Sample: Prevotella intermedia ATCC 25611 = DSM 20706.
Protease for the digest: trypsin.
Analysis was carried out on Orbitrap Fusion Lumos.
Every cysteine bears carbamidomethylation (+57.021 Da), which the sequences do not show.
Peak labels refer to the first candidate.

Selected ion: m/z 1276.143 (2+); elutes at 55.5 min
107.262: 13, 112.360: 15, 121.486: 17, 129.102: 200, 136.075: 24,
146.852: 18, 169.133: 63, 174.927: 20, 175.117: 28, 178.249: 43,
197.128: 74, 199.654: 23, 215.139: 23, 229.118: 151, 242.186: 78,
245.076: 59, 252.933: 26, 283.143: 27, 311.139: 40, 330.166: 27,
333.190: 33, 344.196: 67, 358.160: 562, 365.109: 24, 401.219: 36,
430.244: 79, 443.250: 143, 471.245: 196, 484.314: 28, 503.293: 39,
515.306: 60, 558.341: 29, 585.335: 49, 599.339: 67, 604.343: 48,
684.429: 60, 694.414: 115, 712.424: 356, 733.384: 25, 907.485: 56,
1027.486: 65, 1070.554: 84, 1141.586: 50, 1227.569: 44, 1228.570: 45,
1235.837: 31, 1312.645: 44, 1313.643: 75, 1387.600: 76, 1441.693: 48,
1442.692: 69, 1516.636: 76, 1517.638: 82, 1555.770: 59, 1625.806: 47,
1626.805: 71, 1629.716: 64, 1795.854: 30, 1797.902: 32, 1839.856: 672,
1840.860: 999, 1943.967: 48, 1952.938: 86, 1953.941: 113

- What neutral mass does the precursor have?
  It comes to 2550.271 Da, via (m/z − 1.00728) × 2.

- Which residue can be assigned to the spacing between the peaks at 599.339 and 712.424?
  Here the gap is 113.085, a match for leucine or isoleucine (L/I) with its residue mass of 113.084.

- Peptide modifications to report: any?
  No, there is none to report.

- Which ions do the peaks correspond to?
  175.117	y1
503.293	y5
604.343	y6
733.384	y7
1027.486	y9
1227.569	y11
1387.600	y12
1516.636	y13
1629.716	y14
1839.856	y16
1952.938	y17
229.118	b2
358.160	b3
471.245	b4
599.339	b5
712.424	b6
694.414	b6-H2O
330.166	a3
443.250	a4
684.429	a6
242.186	int. IK
245.076	int. DE
484.314	int. EIKI
136.075	immonium Y
1228.570	y11 iso1
1517.638	y13 iso1
1840.860	y16 iso1
1953.941	y17 iso1

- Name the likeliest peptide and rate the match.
  LDEIKIPIIECAEYMETSALGR [99%]

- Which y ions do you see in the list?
  y1, y5, y6, y7, y9, y11, y12, y13, y14, y16 and y17.

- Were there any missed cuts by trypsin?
  1 altogether: after K5.

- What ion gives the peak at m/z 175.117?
  m/z 175.117 represents y1, namely the last residue (R), charge 1+.